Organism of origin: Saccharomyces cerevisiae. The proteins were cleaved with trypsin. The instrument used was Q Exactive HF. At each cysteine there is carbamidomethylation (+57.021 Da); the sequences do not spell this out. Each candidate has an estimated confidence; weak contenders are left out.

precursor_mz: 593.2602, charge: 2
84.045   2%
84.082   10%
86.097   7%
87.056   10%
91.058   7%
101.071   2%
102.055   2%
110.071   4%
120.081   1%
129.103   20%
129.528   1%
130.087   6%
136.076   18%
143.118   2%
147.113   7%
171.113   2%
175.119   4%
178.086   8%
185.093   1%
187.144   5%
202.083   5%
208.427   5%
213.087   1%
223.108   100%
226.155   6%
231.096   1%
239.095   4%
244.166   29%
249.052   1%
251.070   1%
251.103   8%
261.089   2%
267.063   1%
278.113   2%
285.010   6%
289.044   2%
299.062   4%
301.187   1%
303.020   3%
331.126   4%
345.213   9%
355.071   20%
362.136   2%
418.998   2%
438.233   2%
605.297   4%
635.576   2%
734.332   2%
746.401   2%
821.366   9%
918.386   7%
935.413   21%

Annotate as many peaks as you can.
147.11  y1
244.17  y2
345.21  y3
605.30  y5
734.33  y6
821.37  y7
935.41  y8
251.10  b2
129.10  y1-H2O
130.09  y1-NH3
226.16  y2-H2O
918.39  y8-NH3
223.11  a2
202.08  internal NS
213.09  internal ET-H2O
231.10  internal ET
261.09  internal EM
278.11  internal YN
331.13  internal NSE
362.14  internal MET
84.05  imm(E-H2O)
84.08  imm(K-NH3)
87.06  imm(N)
102.06  imm(E)
136.08  imm(Y)

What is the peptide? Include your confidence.
1. SYNSEMETPK, 99%

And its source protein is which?
F-actin capping regulator BSP1 (BSP1, Q06604), residues 265 to 274.

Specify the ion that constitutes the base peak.
For m/z 223.108, the assignment is a2: the first 2 residues (SY), charge 1+, minus CO.

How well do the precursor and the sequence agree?
That is an error of +3.3 ppm, since the calculated m/z is 593.2583.

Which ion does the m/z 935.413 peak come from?
The peak at m/z 935.413 comes from y8, that is, the last 8 residues (NSEMETPK), charge 1+.